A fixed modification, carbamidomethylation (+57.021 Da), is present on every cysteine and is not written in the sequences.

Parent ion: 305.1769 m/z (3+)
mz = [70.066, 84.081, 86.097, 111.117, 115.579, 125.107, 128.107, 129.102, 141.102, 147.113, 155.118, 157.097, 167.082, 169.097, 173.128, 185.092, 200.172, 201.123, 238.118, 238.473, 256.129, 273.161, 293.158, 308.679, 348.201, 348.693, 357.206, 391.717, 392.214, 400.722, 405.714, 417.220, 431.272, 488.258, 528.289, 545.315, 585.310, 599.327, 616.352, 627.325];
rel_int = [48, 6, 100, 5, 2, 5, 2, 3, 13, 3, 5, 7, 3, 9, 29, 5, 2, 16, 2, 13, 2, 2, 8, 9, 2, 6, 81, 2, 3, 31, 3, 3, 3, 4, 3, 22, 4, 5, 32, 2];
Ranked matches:
- LSPANQRK (fairly high, 90%)
Formula: C38H68N14O12
Calculated mass: 912.5141 Da
Mass error: -5.7 ppm
Bonds covered: 6 of 7
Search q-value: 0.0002
Protein match: Transcription intermediary factor 1-beta (TRIM28, Q13263)
Residues: 696-703
Organism: Homo sapiens
Observed mass: 912.509 Da
Assigned peaks: 70.066 Imm-P; 84.081 Imm-K-17; 86.097 Imm-L/I; 129.102 y_1-18; 141.102 int. PA-28; 147.113 y_1; 157.097 int. SP-28; 167.082 int. SP-18; 169.097 int. PA; 173.128 a_2; 185.092 int. SP; 201.123 b_2; 238.118 int. SPA-18; 238.473 y_6^3; 256.129 int. SPA; 273.161 y_4^2; 308.679 y_5^2; 348.693 y_6-17^2; 357.206 y_6^2; 391.717 y_7-18^2; 400.722 y_7^2; 431.272 y_3; 528.289 y_4-17; 545.315 y_4; 599.327 y_5-17; 616.352 y_5

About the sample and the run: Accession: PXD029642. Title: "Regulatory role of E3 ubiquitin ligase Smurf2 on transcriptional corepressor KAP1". The sample material stems from Homo sapiens. Conditions of this sample: strain: HEK293T; material: cells; genotype: FLAG-KAP1 overexpression. The digesting enzyme was trypsin. Acquisition: HCD on Q Exactive.